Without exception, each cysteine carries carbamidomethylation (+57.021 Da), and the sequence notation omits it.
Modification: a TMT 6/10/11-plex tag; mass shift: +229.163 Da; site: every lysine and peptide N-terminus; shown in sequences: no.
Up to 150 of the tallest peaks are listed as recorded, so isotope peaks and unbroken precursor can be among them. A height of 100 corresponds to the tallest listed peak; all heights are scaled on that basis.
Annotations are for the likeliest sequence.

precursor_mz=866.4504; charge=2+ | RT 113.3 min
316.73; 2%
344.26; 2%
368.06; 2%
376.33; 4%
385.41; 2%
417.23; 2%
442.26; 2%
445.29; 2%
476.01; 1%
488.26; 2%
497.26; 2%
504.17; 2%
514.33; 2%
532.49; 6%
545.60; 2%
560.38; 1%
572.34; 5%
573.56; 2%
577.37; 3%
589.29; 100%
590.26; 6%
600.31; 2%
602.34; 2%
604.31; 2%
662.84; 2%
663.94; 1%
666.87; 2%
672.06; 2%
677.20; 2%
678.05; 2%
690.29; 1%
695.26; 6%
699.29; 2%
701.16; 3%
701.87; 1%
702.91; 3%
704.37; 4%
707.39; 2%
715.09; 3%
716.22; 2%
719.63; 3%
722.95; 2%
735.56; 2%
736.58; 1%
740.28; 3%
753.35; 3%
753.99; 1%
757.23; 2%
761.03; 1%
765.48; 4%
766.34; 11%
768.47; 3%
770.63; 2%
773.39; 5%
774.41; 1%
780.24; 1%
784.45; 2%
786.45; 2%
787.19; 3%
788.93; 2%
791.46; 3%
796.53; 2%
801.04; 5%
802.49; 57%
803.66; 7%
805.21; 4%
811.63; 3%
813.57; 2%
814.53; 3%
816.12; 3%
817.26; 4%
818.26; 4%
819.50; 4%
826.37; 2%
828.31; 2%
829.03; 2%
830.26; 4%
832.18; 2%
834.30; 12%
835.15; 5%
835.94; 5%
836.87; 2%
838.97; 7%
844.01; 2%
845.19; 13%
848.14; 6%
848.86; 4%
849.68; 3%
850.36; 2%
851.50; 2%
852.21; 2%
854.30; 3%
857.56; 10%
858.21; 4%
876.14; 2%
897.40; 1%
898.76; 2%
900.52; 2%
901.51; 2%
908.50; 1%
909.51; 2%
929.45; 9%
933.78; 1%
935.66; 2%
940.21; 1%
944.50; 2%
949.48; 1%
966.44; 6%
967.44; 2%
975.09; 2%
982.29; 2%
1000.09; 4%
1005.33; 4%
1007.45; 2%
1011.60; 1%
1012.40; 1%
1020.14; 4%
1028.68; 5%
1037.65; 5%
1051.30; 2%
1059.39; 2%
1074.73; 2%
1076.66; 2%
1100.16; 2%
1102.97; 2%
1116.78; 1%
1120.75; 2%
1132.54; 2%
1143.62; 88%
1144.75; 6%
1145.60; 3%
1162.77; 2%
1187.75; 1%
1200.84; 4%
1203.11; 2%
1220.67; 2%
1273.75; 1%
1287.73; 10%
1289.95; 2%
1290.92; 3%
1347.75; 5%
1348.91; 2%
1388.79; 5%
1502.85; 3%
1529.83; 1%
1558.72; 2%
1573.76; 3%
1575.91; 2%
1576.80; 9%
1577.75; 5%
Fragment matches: 344.26 = b1, 442.26 = y4, 445.29 = b2, 514.33 = b3-H2O, 532.49 = b3, 589.29 = y5, 590.26 = y5 isotope, 704.37 = y6, 766.34 = b5, 857.56 = prec-H2O 2+, 929.45 = b6, 1028.68 = b7, 1037.65 = y9, 1143.62 = b8, 1144.75 = b8 isotope, 1200.84 = y10, 1287.73 = y11, 1347.75 = b10, 1348.91 = b10 isotope, 1388.79 = y12
Matches:
1. NTSYAYVDFGPLR, probability 99%
Mods: only the fixed ones | Chemical formula: C77[13C]4H119N18[15N]O23 | Theoretical neutral mass: 1730.8831 Da | Error: +1.8 ppm | Matched intensity: 41% | Backbone bonds with an ion: 10 of 12 | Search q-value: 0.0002 | Taxon: Paratrimastix pyriformis | Measured neutral mass: 1730.886 Da

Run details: Sample: Paratrimastix pyriformis. Experimental condition: material: cells; tmt channels: differential centrifugation subcellular fractions (LOPIT). Digest: trypsin. Peptides were fragmented with CID and the spectra were recorded on Orbitrap Fusion. Fragment tolerance: 0.5 m/z.